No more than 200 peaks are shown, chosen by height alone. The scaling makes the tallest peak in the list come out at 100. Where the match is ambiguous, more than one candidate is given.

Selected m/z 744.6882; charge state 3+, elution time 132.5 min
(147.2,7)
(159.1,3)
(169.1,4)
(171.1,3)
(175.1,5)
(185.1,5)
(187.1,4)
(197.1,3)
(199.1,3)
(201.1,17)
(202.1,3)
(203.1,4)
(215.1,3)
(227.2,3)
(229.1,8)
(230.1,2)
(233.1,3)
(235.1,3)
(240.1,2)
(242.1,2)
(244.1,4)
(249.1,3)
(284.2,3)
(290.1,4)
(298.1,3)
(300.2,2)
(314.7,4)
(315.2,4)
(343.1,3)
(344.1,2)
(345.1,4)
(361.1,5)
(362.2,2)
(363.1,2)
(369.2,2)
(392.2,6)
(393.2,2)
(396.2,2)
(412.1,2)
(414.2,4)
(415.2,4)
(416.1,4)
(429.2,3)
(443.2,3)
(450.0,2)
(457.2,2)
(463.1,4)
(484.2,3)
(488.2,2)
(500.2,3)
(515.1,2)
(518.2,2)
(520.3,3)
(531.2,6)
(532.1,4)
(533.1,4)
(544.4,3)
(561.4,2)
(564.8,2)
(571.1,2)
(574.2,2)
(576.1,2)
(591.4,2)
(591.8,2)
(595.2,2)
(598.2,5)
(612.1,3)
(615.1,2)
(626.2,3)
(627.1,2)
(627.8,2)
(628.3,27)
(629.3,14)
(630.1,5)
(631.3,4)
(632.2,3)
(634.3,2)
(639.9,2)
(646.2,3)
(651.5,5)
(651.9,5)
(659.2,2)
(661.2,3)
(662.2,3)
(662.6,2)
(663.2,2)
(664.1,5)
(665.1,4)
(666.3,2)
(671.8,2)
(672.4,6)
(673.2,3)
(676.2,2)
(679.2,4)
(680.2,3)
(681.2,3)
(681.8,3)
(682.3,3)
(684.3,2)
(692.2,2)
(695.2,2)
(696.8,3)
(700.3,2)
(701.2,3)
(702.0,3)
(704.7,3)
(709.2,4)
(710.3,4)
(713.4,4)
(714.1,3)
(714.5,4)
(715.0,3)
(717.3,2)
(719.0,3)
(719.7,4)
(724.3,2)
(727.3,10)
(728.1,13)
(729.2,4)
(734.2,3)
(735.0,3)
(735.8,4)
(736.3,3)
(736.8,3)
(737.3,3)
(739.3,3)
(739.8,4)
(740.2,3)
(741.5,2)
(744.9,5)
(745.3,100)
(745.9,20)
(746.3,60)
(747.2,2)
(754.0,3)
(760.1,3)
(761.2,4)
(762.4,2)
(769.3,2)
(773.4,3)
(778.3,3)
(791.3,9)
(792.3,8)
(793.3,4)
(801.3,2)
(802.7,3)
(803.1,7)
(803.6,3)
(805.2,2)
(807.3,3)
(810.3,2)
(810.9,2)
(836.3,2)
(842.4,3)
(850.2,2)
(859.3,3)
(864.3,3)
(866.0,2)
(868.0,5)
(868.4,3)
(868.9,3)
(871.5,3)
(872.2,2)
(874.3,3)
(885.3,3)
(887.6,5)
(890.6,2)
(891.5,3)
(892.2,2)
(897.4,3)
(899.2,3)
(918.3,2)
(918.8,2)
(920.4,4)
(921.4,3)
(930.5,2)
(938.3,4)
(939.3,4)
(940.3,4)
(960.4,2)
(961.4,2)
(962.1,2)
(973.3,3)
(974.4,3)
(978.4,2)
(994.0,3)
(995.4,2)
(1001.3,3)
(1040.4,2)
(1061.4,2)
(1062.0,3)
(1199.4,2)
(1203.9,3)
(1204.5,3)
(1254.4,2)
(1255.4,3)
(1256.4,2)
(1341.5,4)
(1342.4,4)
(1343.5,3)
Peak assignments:
| m/z | ion |
|---|---|
| 175.1 | y1 |
| 290.1 | y2 |
| 361.1 | y3 |
| 531.2 | y5 |
| 628.3 | y6 |
| 791.3 | y7 |
| 938.3 | y8 |
| 627.8 | y12++ |
| 1341.5 | y13 |
| 671.8 | y13++ |
| 728.1 | y14++ |
| 229.1 | b2 |
| 392.2 | b3 |
| 463.1 | b4 |
| 679.2 | b6 |
| 778.3 | b7 |
| 978.4 | b9 |
| 518.2 | b10++ |
| 803.1 | b15++ |
| 661.2 | b6-H2O |
| 960.4 | b9-H2O |
| 201.1 | a2 |
| 629.3 | y6 13C |
| 1342.4 | y13 13C |
Peptide call: DLYAN[Deamidated]TVLSGGTTM[Oxidation]YPGIADR
Assignment confidence: 0.90
Other possibilities: nothing close
Modified residues: deamidation on N5 and oxidation on M14
Chemical formula: C96H150N24O35S
Calculated mass: 2231.0416 Da
Mass error: +0.5 ppm

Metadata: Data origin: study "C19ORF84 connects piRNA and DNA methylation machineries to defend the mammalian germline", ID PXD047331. Derived from Mus musculus. The digestion used trypsin. Setup: Orbitrap Fusion Lumos, HCD. Fragment masses are of low resolution, good to about 0.5 m/z.